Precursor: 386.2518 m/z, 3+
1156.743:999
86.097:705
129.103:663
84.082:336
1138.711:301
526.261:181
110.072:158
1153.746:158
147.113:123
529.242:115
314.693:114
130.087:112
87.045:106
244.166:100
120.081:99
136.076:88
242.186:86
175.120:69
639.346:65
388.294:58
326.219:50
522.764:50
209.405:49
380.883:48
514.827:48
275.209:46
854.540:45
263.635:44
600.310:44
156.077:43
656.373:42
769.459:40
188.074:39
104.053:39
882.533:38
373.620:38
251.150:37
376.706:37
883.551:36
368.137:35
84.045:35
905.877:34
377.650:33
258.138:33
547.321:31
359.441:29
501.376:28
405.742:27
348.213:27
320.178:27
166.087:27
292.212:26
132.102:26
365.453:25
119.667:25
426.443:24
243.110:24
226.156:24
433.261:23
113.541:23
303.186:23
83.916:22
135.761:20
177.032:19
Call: KREEIIIKK
Confidence: confident, 99%
Elemental formula: C52H97N15O14; Theoretical neutral mass: 1155.7339 Da; Matched intensity: 60%; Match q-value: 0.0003; From protein: Zinc finger CCCH domain-containing protein 13 (ZC3H13, Q5T200); Protein positions: 187-195; Taxon: Homo sapiens; Precursor neutral mass: 1155.734 Da; Order not shown by the fragments: R2-I5
Fragment ions: [(1156.743, "precursor"), (86.097, "immonium L/I"), (129.103, "y1-H2O"), (84.082, "immonium K-NH3"), (526.261, "b4-NH3"), (147.113, "y1"), (130.087, "y1-NH3"), (639.346, "b5-NH3"), (388.294, "y3"), (514.827, "y8^2"), (275.209, "y2"), (854.540, "y7-H2O"), (263.635, "b4-NH3^2"), (656.373, "b5"), (769.459, "b6"), (882.533, "b7"), (84.045, "immonium E-H2O"), (501.376, "y4"), (320.178, "b5-NH3^2"), (433.261, "b7-NH3^2")]

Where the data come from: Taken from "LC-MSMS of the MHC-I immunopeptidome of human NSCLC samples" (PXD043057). This sample is of Homo sapiens origin. Sample details: material: lung tumor tissue; clinical group: non-small cell lung carcinoma; extract: MHC class I immunoprecipitation (W6/32), eluted peptides. The peptides were not produced by a protease digestion step. Tandem mass spectra were obtained on orbitrap.